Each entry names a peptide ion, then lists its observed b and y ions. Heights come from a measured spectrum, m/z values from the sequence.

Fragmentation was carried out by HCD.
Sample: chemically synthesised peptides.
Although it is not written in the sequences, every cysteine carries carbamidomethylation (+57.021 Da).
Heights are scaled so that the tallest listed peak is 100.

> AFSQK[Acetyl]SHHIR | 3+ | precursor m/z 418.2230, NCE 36
175.119	68	y_1
213.135	8	y_3++
219.113	16	b_2
281.664	14	y_4++
288.203	46	y_2
325.180	13	y_5++
410.233	31	y_6++
425.262	83	y_3
517.778	31	y_8++
562.321	49	y_4
649.353	100	y_5
819.458	71	y_6
947.517	6	y_7
1034.549	2	y_8

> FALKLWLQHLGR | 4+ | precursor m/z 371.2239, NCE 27
175.119	18	y_1
219.113	19	b_2
232.140	40	y_2
241.645	27	y_4++
332.197	6	b_3
345.224	70	y_3
362.217	30	y_6++
384.233	40	y_9+++
421.928	32	y_10+++
445.607	60	y_11+++
455.256	74	y_7++
482.283	77	y_4
511.798	75	y_8++
575.846	100	y_9++
610.342	48	y_5
632.388	12	y_10++
723.426	62	y_6
909.505	25	y_7
1022.589	8	y_8

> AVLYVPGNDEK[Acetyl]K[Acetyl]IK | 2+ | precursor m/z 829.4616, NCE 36
147.113	4	y_1
171.113	55	b_2
284.197	76	b_3
430.302	16	y_3
447.260	20	b_4
556.801	14	y_9++
600.408	13	y_4
729.451	12	y_5
844.477	9	y_6
958.520	4	y_7
1015.542	15	y_8
1112.595	100	y_9
1211.663	11	y_10

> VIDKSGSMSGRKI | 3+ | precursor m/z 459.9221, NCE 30
132.102	5	y_1
213.160	9	b_2
280.679	5	y_5++
461.742	9	y_9++
473.319	12	y_4
525.790	29	y_10++
560.352	28	y_5
583.303	100	y_11++
623.832	4	b_12++
639.845	62	y_12++
687.367	4	b_7
691.392	7	y_6
778.424	4	y_7
835.445	11	y_8
922.477	26	y_9

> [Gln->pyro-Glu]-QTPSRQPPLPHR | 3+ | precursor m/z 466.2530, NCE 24
175.119	5	y_1
205.119	18	y_3++
213.087	3	b_2
310.187	1	y_5++
312.178	3	y_2
341.169	27	b_6++
358.714	28	y_6++
389.696	48	b_7++
397.172	1	b_4
409.231	100	y_3
438.222	13	b_8++
494.764	3	b_9++
500.794	1	y_8++
522.315	8	y_4
544.310	4	y_9++
553.273	9	b_5
592.836	14	y_10++
611.820	1	b_11++
619.367	34	y_5
681.331	63	b_6
716.420	7	y_6
988.521	6	b_9

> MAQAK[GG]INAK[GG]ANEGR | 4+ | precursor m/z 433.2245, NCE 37
175.119	19	y_1
181.095	2	y_3++
203.085	12	b_2
232.140	43	y_2
238.117	1	y_4++
331.143	15	b_3
361.183	24	y_3
394.704	6	y_6++
402.181	5	b_4
430.223	8	y_7++
467.252	4	y_11+++
475.226	46	y_4
546.263	100	y_5
644.318	5	b_5
788.401	15	y_6
859.438	13	y_7
973.481	14	y_8
1086.565	6	y_9

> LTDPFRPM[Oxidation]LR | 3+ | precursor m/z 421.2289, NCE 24
175.119	1	y_1
215.139	15	b_2
330.166	1	b_3
418.234	2	y_6++
466.760	100	y_7++
524.274	65	y_8++
532.291	1	y_4
574.798	73	y_9++